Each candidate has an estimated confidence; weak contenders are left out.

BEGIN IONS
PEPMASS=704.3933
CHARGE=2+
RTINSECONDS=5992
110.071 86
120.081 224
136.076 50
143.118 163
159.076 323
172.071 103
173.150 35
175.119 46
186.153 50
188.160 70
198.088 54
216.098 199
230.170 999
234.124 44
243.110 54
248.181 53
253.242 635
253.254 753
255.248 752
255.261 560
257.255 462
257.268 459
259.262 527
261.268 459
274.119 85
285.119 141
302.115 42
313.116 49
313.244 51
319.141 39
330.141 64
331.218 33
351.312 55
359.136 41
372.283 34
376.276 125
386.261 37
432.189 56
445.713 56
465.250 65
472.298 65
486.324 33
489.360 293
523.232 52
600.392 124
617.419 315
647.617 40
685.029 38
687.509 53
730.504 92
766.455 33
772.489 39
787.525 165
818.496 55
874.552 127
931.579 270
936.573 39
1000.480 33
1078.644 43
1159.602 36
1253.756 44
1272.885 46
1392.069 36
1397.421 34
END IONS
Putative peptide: SAGNFGSGIQK[TMT6plex]L (99%)
Mods: a TMT 6/10/11-plex tag on K11 | Molecular formula: C59[13C]4H103N16[15N]O19 | Precursor mass error: -0.0 ppm | Protein match: Tetraspanin (MGAL_10B020268, A0A8B6F9D7) | Neutral mass: 1406.772 Da | Order not shown by the fragments: S1-A2, K11-L12
Fragment ions: 120.08 -> immonium F, 159.08 -> b2, 198.09 -> b3-18, 216.10 -> b3, 230.17 -> intact tag, 243.11 -> internal AGN, 313.12 -> b4-17, 319.14 -> internal GNF, 330.14 -> b4, 489.36 -> y2, 600.39 -> y3-17, 617.42 -> y3, 730.50 -> y4, 787.53 -> y5, 874.55 -> y6, 931.58 -> y7, 1078.64 -> y8

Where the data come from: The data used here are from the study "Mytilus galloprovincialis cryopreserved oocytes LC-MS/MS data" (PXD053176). Sample source (organism): Mytilus galloprovincialis. Conditions of this sample: material: oocytes; multiplexed conditions: seawater control, DMSO 1.5 M, ethylene glycol 1.5 M, each cryoprotectant with flash freezing or monitored slow freezing; fraction: 4. The enzyme used for digestion was trypsin. For these measurements the instrument was LTQ Orbitrap Elite.